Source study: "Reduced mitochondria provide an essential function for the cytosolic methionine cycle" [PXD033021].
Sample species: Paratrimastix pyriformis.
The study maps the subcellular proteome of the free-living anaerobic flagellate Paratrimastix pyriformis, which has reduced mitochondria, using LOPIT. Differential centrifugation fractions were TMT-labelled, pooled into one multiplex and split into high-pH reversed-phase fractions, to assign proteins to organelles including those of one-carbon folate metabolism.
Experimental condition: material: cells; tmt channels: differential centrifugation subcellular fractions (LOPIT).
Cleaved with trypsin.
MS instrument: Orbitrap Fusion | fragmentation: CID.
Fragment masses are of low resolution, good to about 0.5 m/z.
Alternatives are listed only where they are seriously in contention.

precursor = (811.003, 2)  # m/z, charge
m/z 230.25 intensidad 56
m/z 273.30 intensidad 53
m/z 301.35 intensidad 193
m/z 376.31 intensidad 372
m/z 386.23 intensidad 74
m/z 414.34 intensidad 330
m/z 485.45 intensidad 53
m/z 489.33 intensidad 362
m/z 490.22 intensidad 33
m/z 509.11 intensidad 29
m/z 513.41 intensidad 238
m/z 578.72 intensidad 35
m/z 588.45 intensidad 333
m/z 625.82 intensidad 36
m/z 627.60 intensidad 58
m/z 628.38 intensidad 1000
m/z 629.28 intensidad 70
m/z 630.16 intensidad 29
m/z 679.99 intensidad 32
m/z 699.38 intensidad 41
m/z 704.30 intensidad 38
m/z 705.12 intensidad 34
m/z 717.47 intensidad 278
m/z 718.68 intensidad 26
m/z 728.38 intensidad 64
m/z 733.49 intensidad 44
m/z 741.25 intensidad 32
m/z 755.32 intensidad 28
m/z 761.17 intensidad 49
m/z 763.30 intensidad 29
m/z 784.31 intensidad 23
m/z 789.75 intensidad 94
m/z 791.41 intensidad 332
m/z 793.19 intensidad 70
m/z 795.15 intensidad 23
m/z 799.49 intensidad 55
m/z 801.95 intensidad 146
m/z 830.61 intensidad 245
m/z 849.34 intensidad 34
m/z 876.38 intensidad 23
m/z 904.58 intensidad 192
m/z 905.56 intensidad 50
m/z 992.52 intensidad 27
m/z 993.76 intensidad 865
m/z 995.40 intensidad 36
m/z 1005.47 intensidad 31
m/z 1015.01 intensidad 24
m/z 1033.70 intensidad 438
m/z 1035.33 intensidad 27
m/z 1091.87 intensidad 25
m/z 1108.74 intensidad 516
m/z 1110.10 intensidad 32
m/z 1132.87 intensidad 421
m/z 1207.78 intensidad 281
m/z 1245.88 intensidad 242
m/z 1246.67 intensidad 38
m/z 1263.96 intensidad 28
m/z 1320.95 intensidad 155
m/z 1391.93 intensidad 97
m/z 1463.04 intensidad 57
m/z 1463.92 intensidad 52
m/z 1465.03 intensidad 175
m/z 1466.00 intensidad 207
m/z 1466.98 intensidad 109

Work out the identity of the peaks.
376.31 [y1], 489.33 [y2], 588.45 [y3], 717.47 [y4], 830.61 [y5], 993.76 [y6], 1108.74 [y7], 1207.78 [y8], 1320.95 [y9], 301.35 [b1], 414.34 [b2], 513.41 [b3], 628.38 [b4], 791.41 [b5], 904.58 [b6], 1033.70 [b7], 1132.87 [b8], 1245.88 [b9], 699.38 [y4-18], 273.30 [a1], 386.23 [a2], 485.45 [a3], 801.95 [parent-18^2+], 490.22 [y2 iso1], 629.28 [b4 iso1], 905.56 [b6 iso1]

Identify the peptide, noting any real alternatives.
{"(tmt)-ALVDYLEVIK(tmt)": "99%"}

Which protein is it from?
DNA primase (PAPYR_3959, A0ABQ8UPD4), residues 176 to 185.

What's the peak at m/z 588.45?
The identity of the m/z 588.45 peak is y3: the last 3 residues (VIK), charge 1+.

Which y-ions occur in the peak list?
y1, y2, y3, y4, y5, y6, y7, y8 and y9.